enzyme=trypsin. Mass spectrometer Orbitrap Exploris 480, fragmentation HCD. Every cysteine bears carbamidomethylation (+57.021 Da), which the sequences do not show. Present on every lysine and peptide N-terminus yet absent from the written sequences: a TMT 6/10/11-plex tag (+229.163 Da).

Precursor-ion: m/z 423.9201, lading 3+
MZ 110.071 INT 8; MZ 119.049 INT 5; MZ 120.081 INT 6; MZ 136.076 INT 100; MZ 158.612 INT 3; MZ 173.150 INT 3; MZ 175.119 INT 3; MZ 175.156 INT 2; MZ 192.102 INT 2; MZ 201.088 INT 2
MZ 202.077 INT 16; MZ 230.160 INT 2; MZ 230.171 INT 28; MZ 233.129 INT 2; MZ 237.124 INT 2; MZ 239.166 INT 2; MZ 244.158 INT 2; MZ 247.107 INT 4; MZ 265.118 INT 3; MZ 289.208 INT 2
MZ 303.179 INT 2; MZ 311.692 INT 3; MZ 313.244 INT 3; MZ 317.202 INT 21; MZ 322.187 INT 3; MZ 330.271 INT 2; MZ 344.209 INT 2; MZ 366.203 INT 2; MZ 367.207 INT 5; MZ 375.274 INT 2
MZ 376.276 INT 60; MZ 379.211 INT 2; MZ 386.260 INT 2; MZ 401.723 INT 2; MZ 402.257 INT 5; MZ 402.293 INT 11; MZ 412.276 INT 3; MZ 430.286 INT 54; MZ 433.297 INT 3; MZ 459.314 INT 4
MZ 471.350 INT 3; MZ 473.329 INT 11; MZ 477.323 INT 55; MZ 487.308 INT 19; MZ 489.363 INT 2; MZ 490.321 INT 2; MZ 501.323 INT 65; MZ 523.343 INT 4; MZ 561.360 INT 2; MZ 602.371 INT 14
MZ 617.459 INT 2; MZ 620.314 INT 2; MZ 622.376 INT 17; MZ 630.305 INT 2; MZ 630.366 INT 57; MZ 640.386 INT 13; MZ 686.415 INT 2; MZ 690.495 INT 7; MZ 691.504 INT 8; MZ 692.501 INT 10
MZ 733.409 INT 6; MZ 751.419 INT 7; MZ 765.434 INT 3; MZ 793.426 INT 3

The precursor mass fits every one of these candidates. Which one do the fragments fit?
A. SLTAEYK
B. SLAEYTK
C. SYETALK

Answer B: SLAEYTK.

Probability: 0.95
Labelled peaks: 376.28 = y1 | 477.32 = y2 | 239.17 = y2^2 | 640.39 = y3 | 317.20 = b1 | 430.29 = b2 | 501.32 = b3 | 630.37 = b4 | 793.43 = b5 | 459.31 = y2-H2O | 230.16 = y2-H2O^2 | 622.38 = y3-H2O | 311.69 = y3-H2O^2 | 751.42 = y4-H2O | 412.28 = b2-H2O | 289.21 = a1 | 402.29 = a2 | 473.33 = a3 | 602.37 = a4 | 765.43 = a5 | 201.09 = AE internal | 237.12 = YT-CO internal | 247.11 = YT-H2O internal | 265.12 = YT internal | 136.08 = imm(Y) | 230.17 = intact tag